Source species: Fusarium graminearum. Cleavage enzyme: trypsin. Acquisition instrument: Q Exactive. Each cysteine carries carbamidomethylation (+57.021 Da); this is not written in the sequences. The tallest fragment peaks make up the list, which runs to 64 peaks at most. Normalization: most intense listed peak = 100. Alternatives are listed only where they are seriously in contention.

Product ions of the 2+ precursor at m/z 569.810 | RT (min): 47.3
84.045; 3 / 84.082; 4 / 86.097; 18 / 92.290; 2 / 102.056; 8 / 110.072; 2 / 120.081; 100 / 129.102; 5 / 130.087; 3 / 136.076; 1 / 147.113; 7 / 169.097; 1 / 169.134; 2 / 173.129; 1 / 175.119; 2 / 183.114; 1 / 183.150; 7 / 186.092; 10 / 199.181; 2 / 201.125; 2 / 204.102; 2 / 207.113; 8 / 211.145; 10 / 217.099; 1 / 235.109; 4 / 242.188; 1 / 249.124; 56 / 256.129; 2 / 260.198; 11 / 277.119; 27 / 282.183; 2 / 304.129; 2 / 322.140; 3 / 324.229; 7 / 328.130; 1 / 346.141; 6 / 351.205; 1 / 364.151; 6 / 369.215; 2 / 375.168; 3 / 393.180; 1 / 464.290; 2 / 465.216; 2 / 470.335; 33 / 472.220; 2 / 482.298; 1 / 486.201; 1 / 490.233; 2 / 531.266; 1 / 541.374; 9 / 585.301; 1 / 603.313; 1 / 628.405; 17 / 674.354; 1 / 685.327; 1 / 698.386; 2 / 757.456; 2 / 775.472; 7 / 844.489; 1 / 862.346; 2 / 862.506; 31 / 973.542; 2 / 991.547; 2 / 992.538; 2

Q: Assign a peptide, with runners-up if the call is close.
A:
1) FESFSAPILK (confidence 99%)

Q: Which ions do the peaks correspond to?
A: imm(F) 120.081, a2 249.124, y4 470.335, y8 862.506, b2 277.119, imm(L/I) 86.097, y6 628.405, y2 260.198, internal PI 211.145, y5 541.374, internal SF-CO 207.113, imm(E) 102.056, y7 775.472, internal PI-CO 183.150, y1 147.113, internal PIL 324.229, b3-H2O 346.141, b3 364.151, y1-H2O 129.102, imm(K-NH3) 84.082, internal SF 235.109, y1-NH3 130.087, internal SFS 322.140, imm(E-H2O) 84.045, y9 991.547, internal SAPI 369.215, y9-H2O 973.542, internal SFS-H2O 304.129, internal API 282.183, y7-H2O 757.456, internal SAP 256.129, internal SF-H2O 217.099, y8-H2O 844.489, internal SFSA 393.180, y2-H2O 242.188, internal AP 169.097

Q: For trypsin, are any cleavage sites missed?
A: No missed sites.

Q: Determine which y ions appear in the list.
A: y1, y2, y4, y5, y6, y7, y8 and y9.